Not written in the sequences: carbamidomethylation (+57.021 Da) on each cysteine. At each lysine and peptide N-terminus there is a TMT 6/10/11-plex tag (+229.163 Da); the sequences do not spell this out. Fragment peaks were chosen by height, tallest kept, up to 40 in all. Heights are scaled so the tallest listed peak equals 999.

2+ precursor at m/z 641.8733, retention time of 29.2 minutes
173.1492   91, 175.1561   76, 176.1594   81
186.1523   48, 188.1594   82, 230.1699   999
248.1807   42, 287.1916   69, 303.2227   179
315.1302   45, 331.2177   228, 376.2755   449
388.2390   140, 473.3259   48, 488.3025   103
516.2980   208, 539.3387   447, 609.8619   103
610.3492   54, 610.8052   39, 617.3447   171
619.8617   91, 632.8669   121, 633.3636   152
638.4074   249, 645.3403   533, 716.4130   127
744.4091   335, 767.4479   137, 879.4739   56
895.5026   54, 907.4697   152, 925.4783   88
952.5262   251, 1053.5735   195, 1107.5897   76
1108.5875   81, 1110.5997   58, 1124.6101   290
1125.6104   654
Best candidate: TGQEVYK
Probability: 99%
Elemental formula: C52[13C]8H97N11[15N]2O17
Calculated mass: 1281.7334 Da
Precursor mass error: -1.1 ppm
Explained intensity: 69%
Organism: Mus musculus
Measured neutral mass: 1281.732 Da
Order not fixed by the main ion series: none
Fragment ions: 230.1699 (cleaved tag); 303.2227 (a1); 315.1302 (internal GQE); 331.2177 (b1); 376.2755 (y1); 388.2390 (b2); 488.3025 (a3); 516.2980 (b3); 539.3387 (y2); 617.3447 (a4); 632.8669 (parent-H2O^2); 633.3636 (parent-NH3^2); 638.4074 (y3); 645.3403 (b4); 716.4130 (a5); 744.4091 (b5); 767.4479 (y4); 879.4739 (a6); 895.5026 (y5); 907.4697 (b6); 952.5262 (y6)

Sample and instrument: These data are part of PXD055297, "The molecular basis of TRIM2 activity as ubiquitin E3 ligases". The study's record names Homo sapiens and Mus musculus. Experimental condition: method: TMT isobaric labelling, high pH reversed-phase fractionation, nanoLC-MS/MS DDA; fraction: fraction 10. Protease for the digest: trypsin. Tandem mass spectra were obtained by HCD.